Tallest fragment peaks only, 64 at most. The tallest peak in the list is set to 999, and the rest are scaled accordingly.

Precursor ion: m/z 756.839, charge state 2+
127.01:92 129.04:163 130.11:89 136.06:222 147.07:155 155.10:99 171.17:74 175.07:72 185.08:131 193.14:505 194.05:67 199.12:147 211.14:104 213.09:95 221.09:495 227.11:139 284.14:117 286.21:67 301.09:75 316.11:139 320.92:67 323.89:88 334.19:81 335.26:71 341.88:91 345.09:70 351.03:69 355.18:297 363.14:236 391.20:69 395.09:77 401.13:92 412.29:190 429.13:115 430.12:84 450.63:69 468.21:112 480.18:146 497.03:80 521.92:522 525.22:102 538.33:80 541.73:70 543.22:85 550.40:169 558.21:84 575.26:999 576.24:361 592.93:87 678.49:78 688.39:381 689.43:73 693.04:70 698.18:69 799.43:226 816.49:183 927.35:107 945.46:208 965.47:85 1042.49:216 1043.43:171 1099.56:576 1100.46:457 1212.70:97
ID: GY(+79.97)LGPEQLPDCLK
Confidence in the match: 0.99
PTMs: phosphorylation on Y2 | Calculated monoisotopic mass: 1511.6731 Da | Explained intensity: 50% | Bonds covered: 9 of 12 | Protein's organism: Rattus norvegicus
Fragment ions:
129.04 → y1-H2O
147.07 → y1
301.09 → b2
363.14 → y3
521.92 → y9++
550.40 → y10++
558.21 → y5-NH3
575.26 → y5
576.24 → y5 13C
688.39 → y6
689.43 → y6 13C
799.43 → y7-NH3
816.49 → y7
945.46 → y8
1042.49 → y9
1043.43 → y9 13C
1099.56 → y10
1100.46 → y10 13C
1212.70 → y11

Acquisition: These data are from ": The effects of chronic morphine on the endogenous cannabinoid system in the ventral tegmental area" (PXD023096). The material is from Rattus norvegicus. Recorded for this sample: strain: Sprague Dawley; material: ventral tegmental area tissue; extract: RIPA lysate, SDS-PAGE in-gel trypsin digest. The experiment used Orbitrap Fusion Lumos as its mass spectrometer. The fragment scans are low resolution (about ±0.5 m/z).